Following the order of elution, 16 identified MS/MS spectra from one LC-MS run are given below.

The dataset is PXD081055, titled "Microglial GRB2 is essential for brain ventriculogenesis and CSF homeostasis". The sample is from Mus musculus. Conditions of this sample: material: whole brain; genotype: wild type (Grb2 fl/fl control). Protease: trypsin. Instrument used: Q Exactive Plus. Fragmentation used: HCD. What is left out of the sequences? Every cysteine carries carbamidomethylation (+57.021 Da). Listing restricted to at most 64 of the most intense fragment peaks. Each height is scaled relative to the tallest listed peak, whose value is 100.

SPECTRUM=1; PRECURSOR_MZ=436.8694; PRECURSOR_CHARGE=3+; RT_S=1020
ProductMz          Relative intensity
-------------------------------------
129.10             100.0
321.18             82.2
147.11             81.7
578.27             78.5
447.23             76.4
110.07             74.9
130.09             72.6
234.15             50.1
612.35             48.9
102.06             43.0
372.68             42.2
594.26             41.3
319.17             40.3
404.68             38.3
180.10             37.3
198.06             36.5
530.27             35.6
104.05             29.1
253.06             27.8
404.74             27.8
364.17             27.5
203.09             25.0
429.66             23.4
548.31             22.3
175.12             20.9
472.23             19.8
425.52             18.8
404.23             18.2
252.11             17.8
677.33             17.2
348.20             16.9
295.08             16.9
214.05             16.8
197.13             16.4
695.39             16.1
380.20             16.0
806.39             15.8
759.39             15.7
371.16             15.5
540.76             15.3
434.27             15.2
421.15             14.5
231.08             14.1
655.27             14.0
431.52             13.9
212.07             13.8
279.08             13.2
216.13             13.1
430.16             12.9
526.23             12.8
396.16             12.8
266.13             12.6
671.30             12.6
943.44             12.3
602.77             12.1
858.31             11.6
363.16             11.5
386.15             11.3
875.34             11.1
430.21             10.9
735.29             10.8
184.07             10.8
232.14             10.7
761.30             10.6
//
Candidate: NNHHEENISSK
Confidence: confident, 99%
Precursor mass error: +0.7 ppm
Backbone bonds with an ion: 8 of 10
Protein: Spectrin alpha chain, non-erythrocytic 1 (Sptan1, P16546)
Protein positions: 1940-1950
Annotation: y1 at 147.11; y2 at 234.15; y3 at 321.18; y4 at 434.27; y5 at 548.31; y7 at 806.39; y8 at 943.44; y8^2 at 472.23; y9^2 at 540.76; b4^2 at 252.11; b6 at 761.30; b7 at 875.34; y1-H2O at 129.10; y1-NH3 at 130.09; y2-H2O at 216.13; b2-NH3 at 212.07; b7-NH3 at 858.31; b7-NH3^2 at 429.66; E immonium at 102.06; H immonium at 110.07

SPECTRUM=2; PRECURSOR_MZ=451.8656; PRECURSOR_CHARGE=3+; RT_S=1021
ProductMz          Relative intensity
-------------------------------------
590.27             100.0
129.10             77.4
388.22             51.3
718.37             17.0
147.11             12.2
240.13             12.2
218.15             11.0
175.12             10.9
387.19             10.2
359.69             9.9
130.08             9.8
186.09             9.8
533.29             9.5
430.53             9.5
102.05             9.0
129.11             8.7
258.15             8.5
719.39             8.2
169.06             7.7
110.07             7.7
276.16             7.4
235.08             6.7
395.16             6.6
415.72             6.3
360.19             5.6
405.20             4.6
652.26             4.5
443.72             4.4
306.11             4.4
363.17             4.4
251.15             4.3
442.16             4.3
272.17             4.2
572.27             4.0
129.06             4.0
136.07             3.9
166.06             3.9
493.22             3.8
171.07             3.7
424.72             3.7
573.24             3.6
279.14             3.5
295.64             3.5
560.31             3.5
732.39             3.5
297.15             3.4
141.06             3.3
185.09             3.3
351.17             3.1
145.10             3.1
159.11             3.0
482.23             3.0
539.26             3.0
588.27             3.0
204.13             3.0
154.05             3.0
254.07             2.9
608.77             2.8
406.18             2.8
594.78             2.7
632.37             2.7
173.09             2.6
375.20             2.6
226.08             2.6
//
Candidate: M[Oxidation]ENDESVKEEK
Confidence: confident, 99%
Precursor mass error: -1.2 ppm
Backbone bonds with an ion: 9 of 10
Protein: Myelin expression factor 2 (Myef2, Q8C854)
Protein positions: 45-55
Annotation: y1 at 147.11; y2 at 276.16; y3 at 405.20; y4 at 533.29; y5 at 632.37; y6 at 719.39; y6^2 at 360.19; y7^2 at 424.72; y8^2 at 482.23; y9^2 at 539.26; y1-NH3 at 130.08; y2-H2O at 258.15; y3-H2O at 387.19; y7-H2O^2 at 415.72; y10-H2O^2 at 594.78; b4-CH4SO at 442.16; parent-CH4SO^3 at 430.53; E immonium at 102.05

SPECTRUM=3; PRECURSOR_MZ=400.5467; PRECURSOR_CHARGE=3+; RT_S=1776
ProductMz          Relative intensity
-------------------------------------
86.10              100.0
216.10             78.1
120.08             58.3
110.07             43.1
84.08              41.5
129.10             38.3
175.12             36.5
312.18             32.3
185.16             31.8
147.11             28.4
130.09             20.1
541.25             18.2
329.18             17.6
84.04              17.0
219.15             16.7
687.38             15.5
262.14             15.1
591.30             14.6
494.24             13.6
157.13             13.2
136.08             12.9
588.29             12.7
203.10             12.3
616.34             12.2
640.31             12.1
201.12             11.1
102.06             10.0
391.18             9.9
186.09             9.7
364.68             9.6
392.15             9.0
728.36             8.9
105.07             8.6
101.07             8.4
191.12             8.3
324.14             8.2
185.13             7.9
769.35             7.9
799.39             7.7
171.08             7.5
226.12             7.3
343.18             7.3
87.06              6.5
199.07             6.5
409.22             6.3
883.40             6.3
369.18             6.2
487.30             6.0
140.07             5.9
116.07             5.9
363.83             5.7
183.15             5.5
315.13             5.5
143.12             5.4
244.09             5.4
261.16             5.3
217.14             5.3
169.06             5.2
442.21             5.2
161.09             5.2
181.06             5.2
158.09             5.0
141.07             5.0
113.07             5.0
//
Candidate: VISTAHSLEDK
Confidence: confident, 99%
Precursor mass error: -0.9 ppm
Backbone bonds with an ion: 7 of 10
Protein: Quinone oxidoreductase-like protein 1 (Cryzl1, Q921W4)
Protein positions: 172-182
Annotation: y1 at 147.11; y2 at 262.14; y3 at 391.18; y5 at 591.30; y6 at 728.36; y6^2 at 364.68; y7 at 799.39; y9^2 at 494.24; y1-H2O at 129.10; y1-NH3 at 130.09; y8-NH3^2 at 442.21; a2 at 185.16; int AHSL at 409.22; E-H2O immonium at 84.04; K-NH3 immonium at 84.08; L/I immonium at 86.10; E immonium at 102.06; H immonium at 110.07

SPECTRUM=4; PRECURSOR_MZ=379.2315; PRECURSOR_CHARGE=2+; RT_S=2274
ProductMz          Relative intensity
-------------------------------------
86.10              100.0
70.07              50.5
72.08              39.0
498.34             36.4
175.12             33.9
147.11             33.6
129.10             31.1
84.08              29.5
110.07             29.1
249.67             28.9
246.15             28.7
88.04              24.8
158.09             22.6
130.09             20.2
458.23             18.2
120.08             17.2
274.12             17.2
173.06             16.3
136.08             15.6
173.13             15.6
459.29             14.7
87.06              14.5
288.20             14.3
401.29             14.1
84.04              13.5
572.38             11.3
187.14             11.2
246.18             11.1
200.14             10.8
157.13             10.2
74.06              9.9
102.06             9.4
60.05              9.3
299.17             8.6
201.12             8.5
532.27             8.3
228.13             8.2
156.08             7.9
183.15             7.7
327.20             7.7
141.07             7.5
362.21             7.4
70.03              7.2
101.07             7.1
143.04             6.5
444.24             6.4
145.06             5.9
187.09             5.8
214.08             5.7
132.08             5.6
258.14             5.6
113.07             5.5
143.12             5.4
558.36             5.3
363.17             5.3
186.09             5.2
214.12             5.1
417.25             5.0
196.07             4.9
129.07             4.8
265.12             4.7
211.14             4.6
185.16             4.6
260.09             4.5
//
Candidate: NALNVVK
Confidence: fairly confident, 90%
Precursor mass error: -1.2 ppm
Backbone bonds with an ion: 4 of 6
Annotation: y1 at 147.11; y2 at 246.18; y4 at 459.29; y5 at 572.38; b2 at 186.09; b3 at 299.17; y1-H2O at 129.10; y1-NH3 at 130.09; a1 at 87.06; a2 at 158.09; int LNV at 327.20; V immonium at 72.08; K-NH3 immonium at 84.08; L/I immonium at 86.10

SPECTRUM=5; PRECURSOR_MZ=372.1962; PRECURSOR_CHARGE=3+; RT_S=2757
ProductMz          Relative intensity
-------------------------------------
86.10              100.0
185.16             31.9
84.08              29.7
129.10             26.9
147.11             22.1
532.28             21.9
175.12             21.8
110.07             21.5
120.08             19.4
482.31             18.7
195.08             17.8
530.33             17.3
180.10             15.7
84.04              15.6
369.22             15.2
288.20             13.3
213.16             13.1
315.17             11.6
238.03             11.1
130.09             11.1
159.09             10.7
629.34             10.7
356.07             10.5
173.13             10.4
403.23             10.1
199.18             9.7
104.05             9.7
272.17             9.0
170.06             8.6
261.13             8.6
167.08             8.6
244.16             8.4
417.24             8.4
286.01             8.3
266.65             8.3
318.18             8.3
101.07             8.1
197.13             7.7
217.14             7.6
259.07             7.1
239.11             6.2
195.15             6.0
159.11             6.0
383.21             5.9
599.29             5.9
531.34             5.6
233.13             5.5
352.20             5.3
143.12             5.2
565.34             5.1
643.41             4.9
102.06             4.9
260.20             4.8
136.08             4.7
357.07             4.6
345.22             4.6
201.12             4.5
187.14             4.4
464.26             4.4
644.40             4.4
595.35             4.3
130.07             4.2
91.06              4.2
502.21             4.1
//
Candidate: QM[Oxidation]MLIHTPK
Confidence: fairly confident, 85%
Alternatives: QMM[Oxidation]LIHTPK [doubtful, 15%]
The doubt is over which residue is modified.
Precursor mass error: -0.6 ppm
Backbone bonds with an ion: 4 of 8
Annotation (first sequence): y1 at 147.11; y2 at 244.16; y3 at 345.22; y5 at 595.35; y1-H2O at 129.10; y1-NH3 at 130.09; y4-H2O at 464.26; y4-NH3^2 at 233.13; b2-NH3 at 259.07; b4-H2O at 502.21; a1 at 101.07; int IHT at 352.20; Q-NH3 immonium at 84.04; K-NH3 immonium at 84.08; L/I immonium at 86.10; M immonium at 104.05; H immonium at 110.07

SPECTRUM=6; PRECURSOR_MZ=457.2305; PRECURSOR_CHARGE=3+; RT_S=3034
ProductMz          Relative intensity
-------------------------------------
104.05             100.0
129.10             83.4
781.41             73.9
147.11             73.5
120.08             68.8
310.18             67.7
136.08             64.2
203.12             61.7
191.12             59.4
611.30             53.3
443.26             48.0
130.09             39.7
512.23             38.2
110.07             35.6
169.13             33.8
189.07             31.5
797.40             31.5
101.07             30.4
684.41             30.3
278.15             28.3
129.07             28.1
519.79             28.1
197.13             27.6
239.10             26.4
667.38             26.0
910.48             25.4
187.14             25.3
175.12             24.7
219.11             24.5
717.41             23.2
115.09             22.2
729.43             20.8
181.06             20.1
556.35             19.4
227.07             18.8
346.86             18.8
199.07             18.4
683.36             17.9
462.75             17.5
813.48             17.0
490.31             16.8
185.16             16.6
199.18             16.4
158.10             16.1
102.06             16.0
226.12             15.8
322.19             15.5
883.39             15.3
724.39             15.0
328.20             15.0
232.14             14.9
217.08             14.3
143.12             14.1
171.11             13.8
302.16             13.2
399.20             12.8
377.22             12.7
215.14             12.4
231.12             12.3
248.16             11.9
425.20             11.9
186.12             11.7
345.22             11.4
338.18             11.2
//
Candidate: EDSPQSHVLVMK
Confidence: confident, 99%
Precursor mass error: -0.8 ppm
Backbone bonds with an ion: 5 of 11
Protein: Sodium/potassium-transporting ATPase subunit alpha-2 (Atp1a2, Q6PIE5)
Protein positions: 494-505
Annotation: y1 at 147.11; y2 at 278.15; y3 at 377.22; y4 at 490.31; y9^2 at 519.79; y9^3 at 346.86; y1-H2O at 129.10; y1-NH3 at 130.09; y8-NH3^2 at 462.75; b2-H2O at 227.07; a1 at 102.06; a2 at 217.08; Q immonium at 101.07; M immonium at 104.05; H immonium at 110.07

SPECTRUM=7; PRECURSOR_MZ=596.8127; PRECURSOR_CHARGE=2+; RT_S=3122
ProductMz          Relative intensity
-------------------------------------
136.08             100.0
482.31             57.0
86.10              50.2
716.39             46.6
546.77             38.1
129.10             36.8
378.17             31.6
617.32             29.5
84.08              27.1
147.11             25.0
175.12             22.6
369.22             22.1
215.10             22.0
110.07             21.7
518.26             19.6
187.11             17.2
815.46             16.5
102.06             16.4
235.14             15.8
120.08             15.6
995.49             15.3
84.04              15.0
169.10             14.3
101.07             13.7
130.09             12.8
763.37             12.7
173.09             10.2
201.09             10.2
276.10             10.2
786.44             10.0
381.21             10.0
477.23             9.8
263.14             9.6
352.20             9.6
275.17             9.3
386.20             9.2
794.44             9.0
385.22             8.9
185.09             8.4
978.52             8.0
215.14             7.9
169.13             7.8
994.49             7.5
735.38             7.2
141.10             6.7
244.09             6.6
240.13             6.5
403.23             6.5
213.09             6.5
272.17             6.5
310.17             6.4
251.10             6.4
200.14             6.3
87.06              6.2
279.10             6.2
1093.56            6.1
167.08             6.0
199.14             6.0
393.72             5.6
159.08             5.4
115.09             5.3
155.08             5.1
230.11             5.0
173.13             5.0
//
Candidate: VDYVVVDQQK
Confidence: confident, 99%
Precursor mass error: -2.3 ppm
Backbone bonds with an ion: 9 of 9
Protein: GRB2-associated-binding protein 1 (Gab1, Q9QYY0)
Protein positions: 658-667
Annotation: y1 at 147.11; y2 at 275.17; y3 at 403.23; y4 at 518.26; y5 at 617.32; y6 at 716.39; y7 at 815.46; y8 at 978.52; y9 at 1093.56; b2 at 215.10; b3 at 378.17; b4 at 477.23; y1-H2O at 129.10; y1-NH3 at 130.09; y3-H2O at 385.22; y3-NH3 at 386.20; a2 at 187.11; Q-NH3 immonium at 84.04; K-NH3 immonium at 84.08; Q immonium at 101.07; Y immonium at 136.08

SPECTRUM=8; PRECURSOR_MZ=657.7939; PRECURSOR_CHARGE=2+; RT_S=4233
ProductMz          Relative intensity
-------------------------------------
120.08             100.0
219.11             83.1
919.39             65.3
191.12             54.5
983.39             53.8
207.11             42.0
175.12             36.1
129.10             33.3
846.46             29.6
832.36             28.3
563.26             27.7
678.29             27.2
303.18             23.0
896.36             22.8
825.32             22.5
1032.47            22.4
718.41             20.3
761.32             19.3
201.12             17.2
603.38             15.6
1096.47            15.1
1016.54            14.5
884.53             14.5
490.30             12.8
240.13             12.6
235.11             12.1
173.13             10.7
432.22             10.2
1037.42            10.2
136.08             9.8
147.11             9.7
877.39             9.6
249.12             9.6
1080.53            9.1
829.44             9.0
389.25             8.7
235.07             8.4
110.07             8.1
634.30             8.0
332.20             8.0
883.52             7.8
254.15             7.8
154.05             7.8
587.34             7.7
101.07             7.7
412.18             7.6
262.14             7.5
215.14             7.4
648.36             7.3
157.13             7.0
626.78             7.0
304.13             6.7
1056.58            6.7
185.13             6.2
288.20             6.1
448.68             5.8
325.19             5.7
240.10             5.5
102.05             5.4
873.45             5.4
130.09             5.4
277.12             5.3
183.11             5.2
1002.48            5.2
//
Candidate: FALSAM[Oxidation]DMEQR
Confidence: confident, 99%
Precursor mass error: -0.9 ppm
Backbone bonds with an ion: 9 of 10
Protein: Glutaminase kidney isoform, mitochondrial (Gls, D3Z7P3)
Protein positions: 577-587
Annotation: y1 at 175.12; y2 at 303.18; y3 at 432.22; y4 at 563.26; y5 at 678.29; y6 at 825.32; y7 at 896.36; y7^2 at 448.68; y8 at 983.39; y9 at 1096.47; b2 at 219.11; b3 at 332.20; y6-CH4SO at 761.32; y7-CH4SO at 832.36; y8-CH4SO at 919.39; y9-CH4SO at 1032.47; a2 at 191.12; int AL-CO at 157.13; int LS-CO at 173.13; int LS-H2O at 183.11; int AL at 185.13; int LS at 201.12; Q immonium at 101.07; E immonium at 102.05; F immonium at 120.08

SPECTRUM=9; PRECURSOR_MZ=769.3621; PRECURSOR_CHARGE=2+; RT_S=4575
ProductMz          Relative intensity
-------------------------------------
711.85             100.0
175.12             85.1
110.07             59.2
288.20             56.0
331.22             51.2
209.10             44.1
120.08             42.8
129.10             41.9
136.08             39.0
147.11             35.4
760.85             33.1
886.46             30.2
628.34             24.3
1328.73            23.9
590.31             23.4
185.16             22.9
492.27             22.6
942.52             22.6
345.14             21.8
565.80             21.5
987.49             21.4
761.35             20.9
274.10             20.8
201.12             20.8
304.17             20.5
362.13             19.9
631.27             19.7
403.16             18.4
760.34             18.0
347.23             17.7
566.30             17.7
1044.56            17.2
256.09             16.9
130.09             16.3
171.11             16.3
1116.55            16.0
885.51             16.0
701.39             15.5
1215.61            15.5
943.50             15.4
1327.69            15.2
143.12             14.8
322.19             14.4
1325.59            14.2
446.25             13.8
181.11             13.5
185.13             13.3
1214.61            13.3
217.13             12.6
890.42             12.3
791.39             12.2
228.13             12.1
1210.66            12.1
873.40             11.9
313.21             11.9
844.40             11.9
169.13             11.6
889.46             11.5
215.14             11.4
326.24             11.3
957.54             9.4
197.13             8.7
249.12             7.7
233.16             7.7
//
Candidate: DGTFLNLESDDRR
Confidence: confident, 99%
Precursor mass error: -4.7 ppm
Backbone bonds with an ion: 6 of 12
Protein: Neogenin (Neo1, P97798)
Protein positions: 100-112
Annotation: y1 at 175.12; y2 at 331.22; y3 at 446.25; y12^2 at 711.85; b3 at 274.10; b8 at 890.42; y2-H2O at 313.21; b3-H2O at 256.09; b4-H2O at 403.16; b6-NH3 at 631.27; b8-NH3 at 873.40; parent-NH3^2 at 760.85; F immonium at 120.08

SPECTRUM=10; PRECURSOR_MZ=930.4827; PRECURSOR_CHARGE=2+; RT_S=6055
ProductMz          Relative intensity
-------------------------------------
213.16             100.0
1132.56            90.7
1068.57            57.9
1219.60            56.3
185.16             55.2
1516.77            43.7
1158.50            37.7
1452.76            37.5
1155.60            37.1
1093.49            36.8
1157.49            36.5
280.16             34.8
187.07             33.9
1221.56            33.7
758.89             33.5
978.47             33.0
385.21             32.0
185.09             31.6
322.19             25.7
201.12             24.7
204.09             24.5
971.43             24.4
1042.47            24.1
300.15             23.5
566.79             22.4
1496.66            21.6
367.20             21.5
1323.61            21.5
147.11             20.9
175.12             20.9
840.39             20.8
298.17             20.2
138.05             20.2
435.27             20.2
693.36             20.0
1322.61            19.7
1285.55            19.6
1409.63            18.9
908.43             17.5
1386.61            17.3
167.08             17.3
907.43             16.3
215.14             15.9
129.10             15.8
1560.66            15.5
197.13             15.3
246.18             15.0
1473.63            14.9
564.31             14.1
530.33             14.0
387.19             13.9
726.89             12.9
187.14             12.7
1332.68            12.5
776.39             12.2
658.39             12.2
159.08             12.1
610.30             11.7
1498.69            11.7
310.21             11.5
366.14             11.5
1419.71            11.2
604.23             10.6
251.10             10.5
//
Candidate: VLMPSLSPTM[Oxidation]EQGNIVK
Confidence: confident, 99%
Precursor mass error: -1.3 ppm
Backbone bonds with an ion: 10 of 16
Protein: Pyruvate dehydrogenase protein X component, mitochondrial (Pdhx, Q8BKZ9)
Protein positions: 59-75
Annotation: y1 at 147.11; y2 at 246.18; y5 at 530.33; y6 at 658.39; y10 at 1132.56; y10^2 at 566.79; y11 at 1219.60; y11^2 at 610.30; y12 at 1332.68; y13 at 1419.71; y14 at 1516.77; y14^2 at 758.89; b2 at 213.16; y1-H2O at 129.10; y10-CH4SO at 1068.57; y11-CH4SO at 1155.60; y14-CH4SO at 1452.76; y14-CH4SO^2 at 726.89; a2 at 185.16; int PSL-H2O at 280.16; int PSL at 298.17; int PSLS at 385.21

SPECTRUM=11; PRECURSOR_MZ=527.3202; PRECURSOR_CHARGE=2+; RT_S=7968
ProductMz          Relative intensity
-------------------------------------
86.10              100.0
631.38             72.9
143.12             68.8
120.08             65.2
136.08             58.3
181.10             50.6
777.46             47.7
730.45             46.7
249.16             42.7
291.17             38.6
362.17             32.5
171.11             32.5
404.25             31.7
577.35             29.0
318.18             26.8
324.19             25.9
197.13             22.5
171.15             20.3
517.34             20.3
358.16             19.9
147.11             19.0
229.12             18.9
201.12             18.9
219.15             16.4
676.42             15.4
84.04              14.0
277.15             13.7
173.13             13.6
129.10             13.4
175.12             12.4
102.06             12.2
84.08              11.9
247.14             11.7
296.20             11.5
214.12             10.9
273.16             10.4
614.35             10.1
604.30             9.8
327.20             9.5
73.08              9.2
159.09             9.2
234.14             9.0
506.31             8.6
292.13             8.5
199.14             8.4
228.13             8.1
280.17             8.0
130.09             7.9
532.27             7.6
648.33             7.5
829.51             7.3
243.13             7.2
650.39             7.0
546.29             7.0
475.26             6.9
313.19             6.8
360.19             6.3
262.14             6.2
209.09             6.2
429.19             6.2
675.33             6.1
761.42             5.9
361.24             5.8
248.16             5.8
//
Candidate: [Gln->pyro-Glu]-QIVVNLLGSK
Confidence: confident, 99%
Precursor mass error: +2.7 ppm
Backbone bonds with an ion: 8 of 9
Protein: Synaptojanin-1 (Synj1, Q8CHC4)
Protein positions: 296-305
Annotation: y1 at 147.11; y2 at 234.14; y3 at 291.17; y4 at 404.25; y5 at 517.34; y6 at 631.38; y7 at 730.45; y8 at 829.51; b3 at 324.19; b6 at 650.39; y1-H2O at 129.10; y1-NH3 at 130.09; y6-NH3 at 614.35; a1 at 84.04; a2 at 197.13; a3 at 296.20; int VVN at 313.19; int VNL at 327.20; K-NH3 immonium at 84.08; L/I immonium at 86.10
Further peaks fit a co-eluting peptide: YLTVAAIFR/2 at m/z 527.31, with y1 at 175.12; b2 at 277.15; y4 at 506.31; y5 at 577.35; y6 at 676.42; y7 at 777.46

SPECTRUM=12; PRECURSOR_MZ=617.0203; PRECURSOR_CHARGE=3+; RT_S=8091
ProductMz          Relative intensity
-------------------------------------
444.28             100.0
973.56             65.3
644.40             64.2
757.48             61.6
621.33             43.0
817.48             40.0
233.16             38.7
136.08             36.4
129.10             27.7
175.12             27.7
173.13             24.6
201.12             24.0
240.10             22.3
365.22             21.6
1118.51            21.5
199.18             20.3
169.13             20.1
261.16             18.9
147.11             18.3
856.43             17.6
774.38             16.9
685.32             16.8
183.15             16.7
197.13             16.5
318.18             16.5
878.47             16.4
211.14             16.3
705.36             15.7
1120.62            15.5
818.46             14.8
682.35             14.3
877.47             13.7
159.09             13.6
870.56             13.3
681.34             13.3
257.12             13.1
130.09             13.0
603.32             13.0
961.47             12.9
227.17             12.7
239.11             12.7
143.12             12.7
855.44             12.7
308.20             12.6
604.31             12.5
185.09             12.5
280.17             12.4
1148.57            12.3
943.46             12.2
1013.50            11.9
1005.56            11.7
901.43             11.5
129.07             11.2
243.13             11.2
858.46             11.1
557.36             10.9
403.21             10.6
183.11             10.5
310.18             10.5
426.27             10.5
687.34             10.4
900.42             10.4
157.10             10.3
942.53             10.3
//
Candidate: QQPPLGPSSSLLSLPSLK
Confidence: fairly confident, 90%
Precursor mass error: +1.8 ppm
Backbone bonds with an ion: 8 of 17
Protein: TBC1 domain family member 10B (Tbc1d10b, Q8BHL3)
Protein positions: 635-652
Annotation: y1 at 147.11; y4 at 444.28; y5 at 557.36; y6 at 644.40; y7 at 757.48; y8 at 870.56; b2 at 257.12; b6 at 621.33; y1-H2O at 129.10; y1-NH3 at 130.09; y4-H2O at 426.27; b2-H2O at 239.11; b2-NH3 at 240.10; b6-H2O at 603.32; b10-H2O at 961.47; int PPL at 308.20; int PPLG at 365.22

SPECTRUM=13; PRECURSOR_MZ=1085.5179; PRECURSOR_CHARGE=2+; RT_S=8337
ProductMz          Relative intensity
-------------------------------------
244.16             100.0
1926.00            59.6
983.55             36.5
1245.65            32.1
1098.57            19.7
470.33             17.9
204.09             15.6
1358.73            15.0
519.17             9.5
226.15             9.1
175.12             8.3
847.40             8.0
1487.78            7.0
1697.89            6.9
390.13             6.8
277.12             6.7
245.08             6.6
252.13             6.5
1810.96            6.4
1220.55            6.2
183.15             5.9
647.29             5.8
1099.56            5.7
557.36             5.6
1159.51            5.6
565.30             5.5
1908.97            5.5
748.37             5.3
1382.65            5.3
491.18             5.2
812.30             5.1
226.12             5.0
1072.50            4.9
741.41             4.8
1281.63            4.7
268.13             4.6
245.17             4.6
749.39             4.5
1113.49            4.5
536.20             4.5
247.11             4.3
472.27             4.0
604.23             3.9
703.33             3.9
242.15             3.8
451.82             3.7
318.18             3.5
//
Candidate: QYDEFEIFDGPSGQSPLLK
Confidence: fairly confident, 90%
Precursor mass error: -2.5 ppm
Backbone bonds with an ion: 7 of 18
Protein: CUB and Sushi multiple domains 2 (Csmd2, V9GX34)
Protein positions: 2410-2428
Annotation: y4 at 470.33; y10 at 983.55; y11 at 1098.57; y12 at 1245.65; y13 at 1358.73; y14 at 1487.78; b4 at 536.20; b6 at 812.30; b3-NH3 at 390.13; b4-NH3 at 519.17

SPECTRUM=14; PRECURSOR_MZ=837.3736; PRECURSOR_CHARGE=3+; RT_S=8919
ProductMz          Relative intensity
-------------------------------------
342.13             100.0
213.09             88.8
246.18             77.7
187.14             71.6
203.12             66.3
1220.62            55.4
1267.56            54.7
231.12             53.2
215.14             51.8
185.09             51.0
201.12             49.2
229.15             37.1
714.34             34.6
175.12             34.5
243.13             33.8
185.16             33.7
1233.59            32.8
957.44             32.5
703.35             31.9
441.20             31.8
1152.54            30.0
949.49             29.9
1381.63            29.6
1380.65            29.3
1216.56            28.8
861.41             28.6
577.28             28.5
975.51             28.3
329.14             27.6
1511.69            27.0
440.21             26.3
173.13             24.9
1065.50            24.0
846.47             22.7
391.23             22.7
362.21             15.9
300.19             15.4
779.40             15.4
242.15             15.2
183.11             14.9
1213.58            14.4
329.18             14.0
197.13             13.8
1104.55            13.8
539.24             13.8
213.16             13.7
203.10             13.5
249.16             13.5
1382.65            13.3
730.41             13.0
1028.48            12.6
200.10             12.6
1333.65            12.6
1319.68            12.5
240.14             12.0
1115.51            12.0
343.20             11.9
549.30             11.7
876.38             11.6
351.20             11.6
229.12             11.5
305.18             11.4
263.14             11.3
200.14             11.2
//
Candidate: ETPDEVAQEMIDSGFFHESDVK
Confidence: fairly confident, 90%
Precursor mass error: +1.4 ppm
Backbone bonds with an ion: 9 of 21
Protein: Serine/threonine-protein kinase WNK2 (Wnk2, Q3UH66)
Protein positions: 505-526
Annotation: y2 at 246.18; y5 at 577.28; y6 at 714.34; y7 at 861.41; y9 at 1065.50; y10 at 1152.54; y11 at 1267.56; y12 at 1380.65; y13 at 1511.69; y2-NH3 at 229.15; y3-H2O at 343.20; y15-NH3^2 at 876.38; b2-H2O at 213.09; a2 at 203.10; int AQE at 329.14; int PDE at 342.13; int PDEV at 441.20

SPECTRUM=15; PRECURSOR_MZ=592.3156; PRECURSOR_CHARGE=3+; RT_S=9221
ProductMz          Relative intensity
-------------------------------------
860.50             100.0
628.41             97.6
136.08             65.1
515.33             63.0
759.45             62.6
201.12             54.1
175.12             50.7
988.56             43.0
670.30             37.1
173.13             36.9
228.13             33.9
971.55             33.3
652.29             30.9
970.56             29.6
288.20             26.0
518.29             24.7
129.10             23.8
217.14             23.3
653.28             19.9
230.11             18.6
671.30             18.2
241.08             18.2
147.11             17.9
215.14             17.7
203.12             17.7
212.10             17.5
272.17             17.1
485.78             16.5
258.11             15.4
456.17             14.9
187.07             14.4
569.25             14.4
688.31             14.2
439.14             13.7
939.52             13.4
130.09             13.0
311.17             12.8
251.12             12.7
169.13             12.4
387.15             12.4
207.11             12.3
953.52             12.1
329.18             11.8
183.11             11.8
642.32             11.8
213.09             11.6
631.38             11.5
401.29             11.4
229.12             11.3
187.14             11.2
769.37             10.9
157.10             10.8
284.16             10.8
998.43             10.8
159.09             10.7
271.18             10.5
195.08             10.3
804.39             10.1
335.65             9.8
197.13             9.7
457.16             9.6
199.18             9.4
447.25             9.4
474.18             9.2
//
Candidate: QEESITVQTMINILR
Confidence: confident, 99%
Precursor mass error: -2.5 ppm
Backbone bonds with an ion: 12 of 14
Protein: Secernin-1 (Scrn1, Q9CZC8)
Protein positions: 245-259
Annotation: y1 at 175.12; y2 at 288.20; y3 at 401.29; y4 at 515.33; y5 at 628.41; y6 at 759.45; y7 at 860.50; y8 at 988.56; b2 at 258.11; b3 at 387.15; b4 at 474.18; b6 at 688.31; y2-NH3 at 271.18; y8-H2O at 970.56; y8-H2O^2 at 485.78; b2-NH3 at 241.08; b4-H2O at 456.17; b5-H2O at 569.25; b6-H2O at 670.30; b7-H2O at 769.37; a2 at 230.11; int SI-CO at 173.13; int SI-H2O at 183.11; int IT-CO at 187.14; int IT-H2O at 197.13; int SI at 201.12; int IT at 215.14; int VQ at 228.13; int TVQ-H2O at 311.17; int TVQ at 329.18; y8-H2O isotope at 971.55

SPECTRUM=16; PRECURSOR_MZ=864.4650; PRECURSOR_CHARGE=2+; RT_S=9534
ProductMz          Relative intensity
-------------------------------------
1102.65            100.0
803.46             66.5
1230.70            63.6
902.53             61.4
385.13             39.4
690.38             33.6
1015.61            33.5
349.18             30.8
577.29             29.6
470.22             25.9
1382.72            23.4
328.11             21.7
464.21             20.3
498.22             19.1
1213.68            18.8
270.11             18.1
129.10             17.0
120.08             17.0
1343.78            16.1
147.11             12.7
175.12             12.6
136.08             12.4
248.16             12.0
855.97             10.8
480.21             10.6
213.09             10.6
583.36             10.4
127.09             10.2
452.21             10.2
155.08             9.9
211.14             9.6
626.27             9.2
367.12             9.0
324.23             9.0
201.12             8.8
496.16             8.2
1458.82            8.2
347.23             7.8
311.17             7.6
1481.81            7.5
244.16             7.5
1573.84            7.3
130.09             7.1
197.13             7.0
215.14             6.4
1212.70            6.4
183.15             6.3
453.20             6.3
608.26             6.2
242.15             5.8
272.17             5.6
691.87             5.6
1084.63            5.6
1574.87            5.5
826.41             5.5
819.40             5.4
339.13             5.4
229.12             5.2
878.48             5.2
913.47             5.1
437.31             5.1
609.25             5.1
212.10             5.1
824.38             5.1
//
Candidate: GPDDLQSLVLLLDSSR
Confidence: confident, 99%
Precursor mass error: +3.1 ppm
Backbone bonds with an ion: 13 of 15
Protein: NAD(+) hydrolase SARM1 (Sarm1, Q6PDS3)
Protein positions: 323-338
Annotation: y1 at 175.12; y3 at 349.18; y4 at 464.21; y5 at 577.29; y6 at 690.38; y7 at 803.46; y8 at 902.53; y9 at 1015.61; y10 at 1102.65; y11 at 1230.70; y12 at 1343.78; y13 at 1458.82; y14 at 1573.84; b2 at 155.08; b3 at 270.11; b4 at 385.13; b5 at 498.22; b6 at 626.27; y10-H2O at 1084.63; y11-H2O at 1212.70; y11-NH3 at 1213.68; b4-H2O at 367.12; b5-H2O at 480.21; b6-NH3 at 609.25; a2 at 127.09; a5 at 470.22; int SL at 201.12; int PD at 213.09; int DL at 229.12; int LQ at 242.15; int PDD at 328.11